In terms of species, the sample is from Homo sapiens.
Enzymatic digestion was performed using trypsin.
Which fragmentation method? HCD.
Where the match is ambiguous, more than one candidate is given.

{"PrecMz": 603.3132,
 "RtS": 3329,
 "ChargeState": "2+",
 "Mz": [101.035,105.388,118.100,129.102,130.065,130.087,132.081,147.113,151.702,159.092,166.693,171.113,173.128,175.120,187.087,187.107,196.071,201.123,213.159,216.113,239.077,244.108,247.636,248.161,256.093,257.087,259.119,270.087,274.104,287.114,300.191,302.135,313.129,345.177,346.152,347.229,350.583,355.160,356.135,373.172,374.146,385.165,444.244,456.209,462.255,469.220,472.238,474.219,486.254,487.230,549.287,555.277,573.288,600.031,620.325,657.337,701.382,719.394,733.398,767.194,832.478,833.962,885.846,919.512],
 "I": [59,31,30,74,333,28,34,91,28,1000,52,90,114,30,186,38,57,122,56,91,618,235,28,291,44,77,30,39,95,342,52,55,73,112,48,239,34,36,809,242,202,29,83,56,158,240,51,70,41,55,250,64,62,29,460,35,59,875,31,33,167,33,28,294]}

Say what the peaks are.
101.035 -> b1+, 129.102 -> y1-H2O+, 130.087 -> y1-NH3+, 147.113 -> y1+, 159.092 -> Imm-W, 171.113 -> int. VA, 173.128 -> int. SI-CO, 201.123 -> int. SI, 213.159 -> int. IV, 248.161 -> y2+, 256.093 -> int. ASD-H2O, 259.119 -> a2+, 274.104 -> int. ASD, 287.114 -> b2+, 300.191 -> int. SIV, 302.135 -> int. SDV, 346.152 -> a3+, 347.229 -> y3+, 356.135 -> b3-H2O+, 373.172 -> int. VASD, 374.146 -> b3+, 444.244 -> y4-H2O+, 462.255 -> y4+, 469.220 -> b4-H2O+, 487.230 -> b4+, 549.287 -> y5+, 620.325 -> y6+, 657.337 -> b6+, 701.382 -> y7-H2O+, 719.394 -> y7+, 832.478 -> y8+, 919.512 -> y9+

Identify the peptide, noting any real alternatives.
[+43.0058]-GWSIVASDVTK
Probability: 0.99

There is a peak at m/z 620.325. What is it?
m/z 620.325 represents y6+, namely the last 6 residues (ASDVTK), charge 1+.

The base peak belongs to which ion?
What appears at m/z 159.092 is Imm-W, namely the immonium ion of tryptophan.

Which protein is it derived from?
Titin (TTN, Q8WZ42), residues 18974 to 18984.